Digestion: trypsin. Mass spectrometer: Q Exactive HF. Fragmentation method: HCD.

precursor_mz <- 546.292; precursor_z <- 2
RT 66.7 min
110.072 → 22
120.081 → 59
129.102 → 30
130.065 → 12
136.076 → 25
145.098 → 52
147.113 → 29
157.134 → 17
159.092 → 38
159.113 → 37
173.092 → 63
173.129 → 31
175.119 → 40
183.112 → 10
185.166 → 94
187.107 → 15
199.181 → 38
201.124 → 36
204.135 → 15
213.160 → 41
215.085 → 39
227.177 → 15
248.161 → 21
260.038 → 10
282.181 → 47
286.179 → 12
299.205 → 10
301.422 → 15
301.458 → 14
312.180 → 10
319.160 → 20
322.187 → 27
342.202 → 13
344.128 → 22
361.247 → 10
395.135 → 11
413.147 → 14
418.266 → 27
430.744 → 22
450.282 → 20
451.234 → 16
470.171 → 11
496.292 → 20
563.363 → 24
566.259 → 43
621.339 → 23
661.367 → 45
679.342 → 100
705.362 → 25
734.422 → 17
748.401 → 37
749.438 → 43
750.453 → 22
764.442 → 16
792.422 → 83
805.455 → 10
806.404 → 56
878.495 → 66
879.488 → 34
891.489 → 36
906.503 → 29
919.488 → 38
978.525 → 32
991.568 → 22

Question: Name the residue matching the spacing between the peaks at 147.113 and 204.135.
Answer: Observed difference: 57.022. Matching residue: glycine (G). Residue mass: 57.021.

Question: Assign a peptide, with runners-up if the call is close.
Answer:
* TALTSWLDGK [0.99]

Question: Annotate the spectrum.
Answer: 129.102: y1-H2O; 145.098: a2; 147.113: y1; 159.092: immonium W; 173.092: b2; 187.107: y2-NH3; 204.135: y2; 286.179: b3; 319.160: y3; 705.362: y6; 806.404: y7; 919.488: y8

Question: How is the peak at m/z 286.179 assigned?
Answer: Identity of m/z 286.179: b3 - the first 3 residues (TAL), charge 1+.

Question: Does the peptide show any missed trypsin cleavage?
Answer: No missed cleavages.

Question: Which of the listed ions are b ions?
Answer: b2 and b3.

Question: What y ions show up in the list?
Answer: y1, y2, y3, y6, y7 and y8.